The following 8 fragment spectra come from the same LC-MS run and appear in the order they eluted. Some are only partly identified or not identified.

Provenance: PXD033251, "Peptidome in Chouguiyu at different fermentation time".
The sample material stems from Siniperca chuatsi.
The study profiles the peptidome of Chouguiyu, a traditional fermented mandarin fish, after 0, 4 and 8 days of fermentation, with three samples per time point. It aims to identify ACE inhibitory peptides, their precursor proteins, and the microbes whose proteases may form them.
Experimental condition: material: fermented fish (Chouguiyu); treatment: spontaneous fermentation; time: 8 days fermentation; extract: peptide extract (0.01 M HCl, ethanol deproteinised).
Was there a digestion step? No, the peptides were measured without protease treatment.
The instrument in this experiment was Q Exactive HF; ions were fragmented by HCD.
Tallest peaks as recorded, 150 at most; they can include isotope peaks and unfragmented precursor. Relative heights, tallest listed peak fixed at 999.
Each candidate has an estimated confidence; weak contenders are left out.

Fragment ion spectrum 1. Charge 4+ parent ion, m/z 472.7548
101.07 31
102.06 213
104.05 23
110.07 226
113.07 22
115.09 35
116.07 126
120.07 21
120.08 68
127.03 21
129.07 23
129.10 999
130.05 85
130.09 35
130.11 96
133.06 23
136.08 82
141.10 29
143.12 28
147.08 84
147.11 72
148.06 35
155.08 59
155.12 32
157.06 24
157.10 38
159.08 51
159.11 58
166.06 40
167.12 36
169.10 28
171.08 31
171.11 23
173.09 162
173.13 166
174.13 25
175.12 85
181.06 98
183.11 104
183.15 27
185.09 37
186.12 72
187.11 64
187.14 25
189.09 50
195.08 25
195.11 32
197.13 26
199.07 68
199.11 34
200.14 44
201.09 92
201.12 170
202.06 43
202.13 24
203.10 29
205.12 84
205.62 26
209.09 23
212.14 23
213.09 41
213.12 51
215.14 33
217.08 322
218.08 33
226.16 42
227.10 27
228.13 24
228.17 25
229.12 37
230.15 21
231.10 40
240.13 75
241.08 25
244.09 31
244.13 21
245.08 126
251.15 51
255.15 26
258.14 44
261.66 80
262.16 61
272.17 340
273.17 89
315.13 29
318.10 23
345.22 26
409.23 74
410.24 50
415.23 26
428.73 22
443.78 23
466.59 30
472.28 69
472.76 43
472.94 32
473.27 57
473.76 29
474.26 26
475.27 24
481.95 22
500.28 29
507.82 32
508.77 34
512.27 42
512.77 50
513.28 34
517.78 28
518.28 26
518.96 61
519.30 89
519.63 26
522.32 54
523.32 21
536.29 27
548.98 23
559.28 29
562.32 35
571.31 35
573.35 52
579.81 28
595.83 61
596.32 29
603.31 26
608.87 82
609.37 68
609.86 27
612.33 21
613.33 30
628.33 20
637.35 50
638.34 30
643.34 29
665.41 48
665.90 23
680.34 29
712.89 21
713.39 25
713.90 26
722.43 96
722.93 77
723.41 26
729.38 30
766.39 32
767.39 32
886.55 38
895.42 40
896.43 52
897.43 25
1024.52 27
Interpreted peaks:
imm(Q): 101.07
imm(E): 102.06
imm(M): 104.05
y(1)-H2O: 129.10
y(1)-NH3: 130.09
y(1)-H2O iso1: 130.11
y(1): 147.11
a(2): 217.08
a(2) iso1: 218.08
b(2): 245.08
y(2)-NH3: 258.14
y(8)²⁺: 443.78
y(13)³⁺: 481.95
y(9)²⁺: 507.82
y(10)²⁺: 573.35
y(11)²⁺: 608.87
y(11)²⁺ iso1: 609.37
y(12)²⁺: 665.41
y(13)²⁺: 722.43
y(13)²⁺ iso1: 722.93
y(8): 886.55
Sequences that fit: {"DEAENLAMKGGKKQLQK": "fairly confident"}
Formula: C79H138N24O27S | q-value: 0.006 | Measured neutral mass: 1886.990 Da

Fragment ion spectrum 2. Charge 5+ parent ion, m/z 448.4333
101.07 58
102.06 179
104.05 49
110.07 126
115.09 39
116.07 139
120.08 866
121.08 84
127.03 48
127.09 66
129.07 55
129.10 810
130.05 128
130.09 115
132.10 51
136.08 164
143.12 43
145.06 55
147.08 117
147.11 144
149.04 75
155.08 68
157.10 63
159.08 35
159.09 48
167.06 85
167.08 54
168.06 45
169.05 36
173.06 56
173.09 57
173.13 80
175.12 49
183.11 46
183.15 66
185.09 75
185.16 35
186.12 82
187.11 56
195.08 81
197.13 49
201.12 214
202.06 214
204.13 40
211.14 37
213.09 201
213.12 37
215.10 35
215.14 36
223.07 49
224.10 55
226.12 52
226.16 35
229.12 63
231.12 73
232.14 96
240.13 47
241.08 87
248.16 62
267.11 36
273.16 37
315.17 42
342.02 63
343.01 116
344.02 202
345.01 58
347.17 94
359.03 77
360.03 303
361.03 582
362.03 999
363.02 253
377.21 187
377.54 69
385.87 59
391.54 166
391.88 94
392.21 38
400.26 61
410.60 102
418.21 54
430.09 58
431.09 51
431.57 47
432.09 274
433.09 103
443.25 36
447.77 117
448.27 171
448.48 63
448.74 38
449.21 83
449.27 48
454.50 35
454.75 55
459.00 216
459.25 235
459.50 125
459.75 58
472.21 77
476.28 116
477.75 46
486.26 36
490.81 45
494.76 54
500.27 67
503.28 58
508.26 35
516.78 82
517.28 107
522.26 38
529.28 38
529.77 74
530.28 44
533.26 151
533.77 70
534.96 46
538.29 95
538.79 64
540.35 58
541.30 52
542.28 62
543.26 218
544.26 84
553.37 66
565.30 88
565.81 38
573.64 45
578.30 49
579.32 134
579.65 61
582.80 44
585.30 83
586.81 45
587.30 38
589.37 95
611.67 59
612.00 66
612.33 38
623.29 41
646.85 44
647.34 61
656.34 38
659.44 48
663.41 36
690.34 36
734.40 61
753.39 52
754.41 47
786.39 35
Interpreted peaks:
a(1): 102.06
imm(M): 104.05
imm(H): 110.07
y(2)-NH3²⁺: 116.07
imm(F): 120.08
imm(F) iso1: 121.08
y(1)-H2O: 129.10
y(1)-NH3: 130.09
y(1): 147.11
b(2)-H2O: 241.08
y(2): 248.16
y(11)³⁺: 431.57
y(13)³⁺: 503.28
y(15)³⁺: 579.32
y(15)³⁺ iso1: 579.65
y(16)³⁺: 611.67
y(16)³⁺ iso1: 612.00
y(16)³⁺ iso2: 612.33
y(11)²⁺: 646.85
y(6): 659.44
y(13)²⁺: 754.41
Sequences that fit: {"EEFPDLSKHNNHMAKVLTK": "fairly confident"}
Formula: C98H156N28O30S | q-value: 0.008 | Measured neutral mass: 2237.130 Da

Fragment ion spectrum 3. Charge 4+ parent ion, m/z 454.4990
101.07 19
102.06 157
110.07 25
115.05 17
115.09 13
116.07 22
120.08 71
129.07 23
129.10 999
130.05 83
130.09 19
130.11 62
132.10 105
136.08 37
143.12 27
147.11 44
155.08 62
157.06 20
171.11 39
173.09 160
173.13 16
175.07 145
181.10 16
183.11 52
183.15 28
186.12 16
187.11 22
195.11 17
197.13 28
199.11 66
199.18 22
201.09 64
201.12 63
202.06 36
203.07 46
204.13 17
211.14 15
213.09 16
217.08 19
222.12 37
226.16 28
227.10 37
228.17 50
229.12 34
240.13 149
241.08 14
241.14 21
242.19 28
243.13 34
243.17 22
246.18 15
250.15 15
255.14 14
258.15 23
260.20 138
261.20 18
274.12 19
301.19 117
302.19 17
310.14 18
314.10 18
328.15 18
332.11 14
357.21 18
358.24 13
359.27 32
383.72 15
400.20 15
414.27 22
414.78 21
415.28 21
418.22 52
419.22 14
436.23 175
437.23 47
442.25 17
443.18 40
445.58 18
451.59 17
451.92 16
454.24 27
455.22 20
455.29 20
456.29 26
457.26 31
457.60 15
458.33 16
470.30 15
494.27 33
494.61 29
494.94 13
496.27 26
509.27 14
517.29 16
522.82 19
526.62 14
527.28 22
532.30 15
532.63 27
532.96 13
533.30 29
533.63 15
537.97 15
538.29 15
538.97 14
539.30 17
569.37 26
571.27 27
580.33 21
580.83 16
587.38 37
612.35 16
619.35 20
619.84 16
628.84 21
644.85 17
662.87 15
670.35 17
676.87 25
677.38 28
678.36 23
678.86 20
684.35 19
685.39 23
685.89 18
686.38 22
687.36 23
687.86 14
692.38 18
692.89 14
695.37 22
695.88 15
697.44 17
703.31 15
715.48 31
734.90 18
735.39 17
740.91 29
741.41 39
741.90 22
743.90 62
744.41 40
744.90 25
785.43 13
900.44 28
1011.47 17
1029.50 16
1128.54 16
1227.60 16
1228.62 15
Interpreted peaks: -
Sequences that fit: unidentified
Measured neutral mass: 1813.967 Da

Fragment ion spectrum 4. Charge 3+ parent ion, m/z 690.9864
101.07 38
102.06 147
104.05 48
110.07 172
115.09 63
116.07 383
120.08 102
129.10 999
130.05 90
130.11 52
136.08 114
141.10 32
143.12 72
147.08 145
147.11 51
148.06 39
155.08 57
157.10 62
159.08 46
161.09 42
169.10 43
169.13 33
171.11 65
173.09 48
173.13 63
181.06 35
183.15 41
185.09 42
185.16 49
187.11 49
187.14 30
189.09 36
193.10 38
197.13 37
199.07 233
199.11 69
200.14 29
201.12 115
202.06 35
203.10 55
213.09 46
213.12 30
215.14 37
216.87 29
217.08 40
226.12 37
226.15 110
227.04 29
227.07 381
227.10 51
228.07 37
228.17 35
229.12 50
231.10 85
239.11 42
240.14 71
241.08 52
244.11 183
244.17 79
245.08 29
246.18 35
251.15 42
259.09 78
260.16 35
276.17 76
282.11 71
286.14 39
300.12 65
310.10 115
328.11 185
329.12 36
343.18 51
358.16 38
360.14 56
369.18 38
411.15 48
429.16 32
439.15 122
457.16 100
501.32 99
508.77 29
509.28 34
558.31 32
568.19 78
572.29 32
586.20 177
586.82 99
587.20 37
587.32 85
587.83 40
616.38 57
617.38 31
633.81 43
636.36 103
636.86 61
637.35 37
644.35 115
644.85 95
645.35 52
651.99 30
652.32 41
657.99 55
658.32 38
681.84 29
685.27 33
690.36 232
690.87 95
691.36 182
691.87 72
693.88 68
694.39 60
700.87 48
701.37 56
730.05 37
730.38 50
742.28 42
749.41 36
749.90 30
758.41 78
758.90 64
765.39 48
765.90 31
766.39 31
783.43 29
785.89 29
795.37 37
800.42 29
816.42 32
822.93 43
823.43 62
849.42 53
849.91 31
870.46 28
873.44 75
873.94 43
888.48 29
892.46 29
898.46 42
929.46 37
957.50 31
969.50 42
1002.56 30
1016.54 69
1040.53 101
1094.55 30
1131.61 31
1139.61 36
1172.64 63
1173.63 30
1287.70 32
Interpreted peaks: -
Sequences that fit: unidentified
Measured neutral mass: 2069.937 Da

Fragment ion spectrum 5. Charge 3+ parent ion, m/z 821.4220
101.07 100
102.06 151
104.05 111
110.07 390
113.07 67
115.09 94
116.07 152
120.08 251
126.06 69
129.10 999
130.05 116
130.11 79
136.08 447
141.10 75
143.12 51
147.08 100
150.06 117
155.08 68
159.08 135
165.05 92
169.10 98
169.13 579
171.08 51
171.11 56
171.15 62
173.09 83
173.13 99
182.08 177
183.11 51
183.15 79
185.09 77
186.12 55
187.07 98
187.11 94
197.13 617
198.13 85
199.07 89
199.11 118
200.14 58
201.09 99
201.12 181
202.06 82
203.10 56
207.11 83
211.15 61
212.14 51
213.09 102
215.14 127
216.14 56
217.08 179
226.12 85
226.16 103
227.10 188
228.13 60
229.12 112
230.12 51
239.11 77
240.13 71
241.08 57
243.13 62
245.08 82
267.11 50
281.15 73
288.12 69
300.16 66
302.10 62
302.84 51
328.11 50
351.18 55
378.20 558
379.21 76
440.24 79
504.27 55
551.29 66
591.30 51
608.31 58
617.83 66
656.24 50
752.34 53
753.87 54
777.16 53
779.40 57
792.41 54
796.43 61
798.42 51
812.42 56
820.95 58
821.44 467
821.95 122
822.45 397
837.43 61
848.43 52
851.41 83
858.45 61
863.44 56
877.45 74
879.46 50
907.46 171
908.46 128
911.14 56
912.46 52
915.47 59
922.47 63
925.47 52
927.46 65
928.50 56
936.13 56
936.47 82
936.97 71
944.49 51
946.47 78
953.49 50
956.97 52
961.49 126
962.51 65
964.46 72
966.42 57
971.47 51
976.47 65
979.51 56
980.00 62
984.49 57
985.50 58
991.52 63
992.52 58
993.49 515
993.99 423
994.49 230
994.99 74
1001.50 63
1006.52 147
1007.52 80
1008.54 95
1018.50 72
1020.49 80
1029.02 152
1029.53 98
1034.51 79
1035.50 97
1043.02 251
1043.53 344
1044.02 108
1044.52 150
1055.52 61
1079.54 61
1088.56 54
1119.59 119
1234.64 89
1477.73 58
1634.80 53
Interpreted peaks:
imm(H): 110.07
imm(Y): 136.08
y(1): 182.08
a(2): 207.11
y(2): 281.15
internal-LDA: 300.16
internal-HNV: 351.18
y(3): 378.20
y(3) iso1: 379.21
b(12)²⁺: 617.83
y(17)²⁺: 863.44
b(9): 907.46
b(9) iso1: 908.46
b(19)-H2O²⁺: 927.46
y(8): 928.50
b(20)-H2O²⁺: 984.49
y(9): 985.50
b(20)²⁺: 993.49
b(20)²⁺ iso1: 993.99
b(20)²⁺ iso2: 994.49
b(20)²⁺ iso3: 994.99
b(10): 1006.52
b(10) iso1: 1007.52
b(21)-NH3²⁺: 1034.51
b(21)²⁺: 1043.02
b(21)²⁺ iso1: 1043.53
b(12): 1234.64
b(15): 1477.73
Sequences that fit: {"YASGRTTGIVLDAGDGVTHNVPVY": "fairly confident"}
Formula: C108H168N30O36 | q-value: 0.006 | Measured neutral mass: 2461.244 Da

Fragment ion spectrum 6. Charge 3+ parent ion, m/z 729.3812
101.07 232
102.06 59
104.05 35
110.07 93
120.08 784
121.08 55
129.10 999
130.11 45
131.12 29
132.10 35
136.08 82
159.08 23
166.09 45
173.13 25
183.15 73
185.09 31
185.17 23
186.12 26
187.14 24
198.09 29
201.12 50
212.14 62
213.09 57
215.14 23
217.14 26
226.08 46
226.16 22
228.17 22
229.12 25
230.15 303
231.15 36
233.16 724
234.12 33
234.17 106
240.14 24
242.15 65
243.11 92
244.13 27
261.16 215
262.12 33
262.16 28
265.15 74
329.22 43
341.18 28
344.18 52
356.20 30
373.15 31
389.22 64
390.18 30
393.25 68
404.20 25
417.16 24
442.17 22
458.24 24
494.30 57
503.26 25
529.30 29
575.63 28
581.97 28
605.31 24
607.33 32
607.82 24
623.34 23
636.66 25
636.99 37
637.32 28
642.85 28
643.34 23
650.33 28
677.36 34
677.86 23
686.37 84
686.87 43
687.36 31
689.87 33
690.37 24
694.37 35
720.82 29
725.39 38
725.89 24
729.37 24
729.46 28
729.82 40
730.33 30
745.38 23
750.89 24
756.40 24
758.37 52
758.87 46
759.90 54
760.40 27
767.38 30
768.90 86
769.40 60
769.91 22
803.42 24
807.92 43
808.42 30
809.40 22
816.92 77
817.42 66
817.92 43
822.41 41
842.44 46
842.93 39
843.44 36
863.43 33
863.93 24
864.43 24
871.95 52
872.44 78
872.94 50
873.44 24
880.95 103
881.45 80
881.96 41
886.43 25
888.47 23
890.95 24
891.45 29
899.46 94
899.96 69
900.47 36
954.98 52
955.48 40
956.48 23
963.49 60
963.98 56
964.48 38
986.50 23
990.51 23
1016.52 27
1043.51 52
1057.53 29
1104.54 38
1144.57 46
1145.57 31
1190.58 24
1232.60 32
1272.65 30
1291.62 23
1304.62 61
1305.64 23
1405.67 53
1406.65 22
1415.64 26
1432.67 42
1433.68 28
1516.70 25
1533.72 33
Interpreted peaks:
imm(Q): 101.07
imm(E): 102.06
imm(F): 120.08
imm(F) iso1: 121.08
y(1): 166.09
a(2): 233.16
a(2) iso1: 234.17
b(2): 261.16
b(2) iso1: 262.16
y(2): 265.15
internal-TKV: 329.22
b(3): 389.22
internal-QNF: 390.18
y(3): 393.25
internal-TDAE: 417.16
y(4): 494.30
b(4): 503.26
y(5): 623.34
b(5): 650.33
y(6)-NH3: 677.36
y(13)²⁺: 689.87
y(13)²⁺ iso1: 690.37
y(6): 694.37
y(14)²⁺: 725.39
y(14)²⁺ iso1: 725.89
y(15)-H2O²⁺: 759.90
y(15)-H2O²⁺ iso1: 760.40
y(15)²⁺: 768.90
y(15)²⁺ iso1: 769.40
y(15)²⁺ iso2: 769.91
y(7): 809.40
y(16)²⁺: 842.44
y(16)²⁺ iso1: 842.93
y(16)²⁺ iso2: 843.44
y(17)-NH3²⁺: 890.95
y(17)-NH3²⁺ iso1: 891.45
y(17)²⁺: 899.46
y(17)²⁺ iso1: 899.96
y(17)²⁺ iso2: 900.47
y(18)-NH3²⁺: 954.98
y(18)-NH3²⁺ iso1: 955.48
y(18)²⁺: 963.49
Sequences that fit: {"FLQNFSAGARALTDAETKVF": "confident"}
Formula: C99H152N26O30 | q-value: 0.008 | Measured neutral mass: 2185.122 Da

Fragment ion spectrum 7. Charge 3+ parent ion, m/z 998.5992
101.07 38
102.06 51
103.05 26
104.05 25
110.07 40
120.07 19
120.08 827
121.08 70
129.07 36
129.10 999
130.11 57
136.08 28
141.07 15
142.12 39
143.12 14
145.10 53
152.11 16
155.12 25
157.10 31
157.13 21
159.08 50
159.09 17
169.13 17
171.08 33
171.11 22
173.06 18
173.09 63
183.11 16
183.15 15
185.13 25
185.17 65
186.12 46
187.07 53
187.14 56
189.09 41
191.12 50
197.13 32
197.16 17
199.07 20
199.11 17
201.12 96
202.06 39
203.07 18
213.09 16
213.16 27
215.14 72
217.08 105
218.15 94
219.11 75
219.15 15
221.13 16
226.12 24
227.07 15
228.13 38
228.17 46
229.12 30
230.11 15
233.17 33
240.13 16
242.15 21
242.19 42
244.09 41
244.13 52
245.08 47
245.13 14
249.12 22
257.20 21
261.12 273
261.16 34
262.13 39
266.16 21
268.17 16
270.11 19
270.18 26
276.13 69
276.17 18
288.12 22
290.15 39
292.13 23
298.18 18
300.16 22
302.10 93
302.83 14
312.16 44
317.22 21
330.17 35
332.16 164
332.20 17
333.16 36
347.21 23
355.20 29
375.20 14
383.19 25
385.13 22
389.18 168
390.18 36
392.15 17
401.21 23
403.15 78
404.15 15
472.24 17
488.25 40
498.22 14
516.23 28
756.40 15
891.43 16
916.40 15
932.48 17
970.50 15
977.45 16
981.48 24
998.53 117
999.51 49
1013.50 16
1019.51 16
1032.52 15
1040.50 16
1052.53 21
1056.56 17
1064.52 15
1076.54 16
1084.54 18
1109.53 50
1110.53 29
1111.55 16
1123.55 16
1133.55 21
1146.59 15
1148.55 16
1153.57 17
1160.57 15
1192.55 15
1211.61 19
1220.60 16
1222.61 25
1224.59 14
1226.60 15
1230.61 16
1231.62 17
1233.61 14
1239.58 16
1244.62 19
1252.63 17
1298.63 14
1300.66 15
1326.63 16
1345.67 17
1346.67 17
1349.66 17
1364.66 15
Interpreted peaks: -
Sequences that fit: unknown
Measured neutral mass: 2992.776 Da

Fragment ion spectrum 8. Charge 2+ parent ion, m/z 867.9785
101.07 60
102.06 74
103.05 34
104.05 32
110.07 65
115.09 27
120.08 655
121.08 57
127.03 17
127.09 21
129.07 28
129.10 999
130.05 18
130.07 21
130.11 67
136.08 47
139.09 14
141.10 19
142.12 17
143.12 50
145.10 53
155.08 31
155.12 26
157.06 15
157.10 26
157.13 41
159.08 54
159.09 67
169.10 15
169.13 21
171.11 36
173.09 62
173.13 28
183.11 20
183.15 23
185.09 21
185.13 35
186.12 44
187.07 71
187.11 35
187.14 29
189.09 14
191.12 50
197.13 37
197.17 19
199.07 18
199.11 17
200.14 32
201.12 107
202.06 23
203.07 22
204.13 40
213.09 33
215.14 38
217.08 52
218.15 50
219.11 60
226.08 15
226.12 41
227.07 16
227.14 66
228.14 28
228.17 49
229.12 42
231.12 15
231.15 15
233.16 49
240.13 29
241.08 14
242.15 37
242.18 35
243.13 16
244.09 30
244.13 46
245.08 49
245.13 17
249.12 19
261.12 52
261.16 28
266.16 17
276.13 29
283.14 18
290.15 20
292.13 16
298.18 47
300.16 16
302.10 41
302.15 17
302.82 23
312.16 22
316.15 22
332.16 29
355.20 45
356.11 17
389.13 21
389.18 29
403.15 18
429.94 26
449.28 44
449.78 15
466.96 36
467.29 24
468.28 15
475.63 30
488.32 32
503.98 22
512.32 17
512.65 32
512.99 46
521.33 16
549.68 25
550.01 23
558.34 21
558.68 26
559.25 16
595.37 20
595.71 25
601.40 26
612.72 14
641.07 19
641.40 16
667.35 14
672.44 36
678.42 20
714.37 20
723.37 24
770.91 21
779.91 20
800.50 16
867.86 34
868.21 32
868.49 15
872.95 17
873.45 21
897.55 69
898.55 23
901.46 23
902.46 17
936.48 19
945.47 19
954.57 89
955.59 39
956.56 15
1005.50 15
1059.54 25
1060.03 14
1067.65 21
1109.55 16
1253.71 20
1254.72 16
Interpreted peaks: -
Sequences that fit: not identified
Measured neutral mass: 1733.942 Da